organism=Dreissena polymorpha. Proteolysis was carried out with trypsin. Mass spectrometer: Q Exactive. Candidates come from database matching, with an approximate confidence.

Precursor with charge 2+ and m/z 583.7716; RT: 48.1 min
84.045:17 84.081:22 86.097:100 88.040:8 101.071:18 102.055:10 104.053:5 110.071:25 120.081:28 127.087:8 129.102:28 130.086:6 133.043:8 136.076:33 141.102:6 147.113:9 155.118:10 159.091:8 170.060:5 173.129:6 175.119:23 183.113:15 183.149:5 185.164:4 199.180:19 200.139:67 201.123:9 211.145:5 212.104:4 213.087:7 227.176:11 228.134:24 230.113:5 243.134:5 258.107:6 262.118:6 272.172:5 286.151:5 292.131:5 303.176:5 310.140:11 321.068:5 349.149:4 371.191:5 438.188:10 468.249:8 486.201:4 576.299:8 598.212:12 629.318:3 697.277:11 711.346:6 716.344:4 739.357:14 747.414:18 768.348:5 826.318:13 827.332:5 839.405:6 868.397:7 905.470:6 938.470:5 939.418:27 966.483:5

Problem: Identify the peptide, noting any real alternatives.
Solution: NIIEVC[Carbamidomethyl]C[Carbamidomethyl]MK
Conf.: confident, 99%

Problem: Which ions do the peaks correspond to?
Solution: 84.045 is immonium E-18, 84.081 is immonium K-17, 86.097 is immonium L/I, 102.055 is immonium E, 104.053 is immonium M, 129.102 is y1-18, 130.086 is y1-17, 133.043 is immonium C(cam), 147.113 is y1, 200.139 is a2, 228.134 is b2, 349.149 is y5^2+, 438.188 is y3, 598.212 is y4, 697.277 is y5, 711.346 is b6-18, 826.318 is y6, 939.418 is y7

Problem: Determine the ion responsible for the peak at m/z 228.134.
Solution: The peak at m/z 228.134 belongs to b2, i.e. the first 2 residues (NI), charge 1+.

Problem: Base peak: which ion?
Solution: m/z 86.097 is assigned as immonium L/I, that is, the immonium ion of leucine or isoleucine.

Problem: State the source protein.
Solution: EGF-like domain-containing protein (DPMN_004896, A0A9D4MSG1), residues 63 to 71.

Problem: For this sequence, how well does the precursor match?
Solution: Calc. m/z 583.7720, error -0.6 ppm.